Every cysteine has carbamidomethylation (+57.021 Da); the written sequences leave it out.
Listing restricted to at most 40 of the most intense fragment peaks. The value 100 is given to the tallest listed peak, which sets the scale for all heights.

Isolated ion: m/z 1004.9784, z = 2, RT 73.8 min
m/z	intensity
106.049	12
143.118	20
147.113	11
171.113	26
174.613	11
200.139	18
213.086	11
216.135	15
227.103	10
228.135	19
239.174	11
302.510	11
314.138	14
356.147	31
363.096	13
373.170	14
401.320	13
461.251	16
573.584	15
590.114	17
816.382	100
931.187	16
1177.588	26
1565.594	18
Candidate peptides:
1. GIDSCLWLFTPEEWQK, 90%
Mods: only the fixed ones | Theoretical neutral mass: 2007.9400 Da | Share of listed intensity explained: 58% | Protein: Transcriptional regulator MraZ (mraZ, S6A8X7) | Protein positions: 40-55 | Neutral mass: 2007.942 Da | Order not shown by the fragments: G1-I2, D3-S4, C5-W7, L8-T10, P11-E13, W14-Q15
Labelled peaks: y(6) (816.382) | int. PEE (356.147) | b(2) (171.113) | y(9) (1177.588) | a(2) (143.118) | y(3) (461.251) | b(4) (373.170) | int. DSC (363.096) | y(1) (147.113) | int. PE (227.103)

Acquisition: Conditions of this sample: organism: Treponema pedis; material: cell pellet. The proteins were cleaved with trypsin. These spectra were measured on Q Exactive.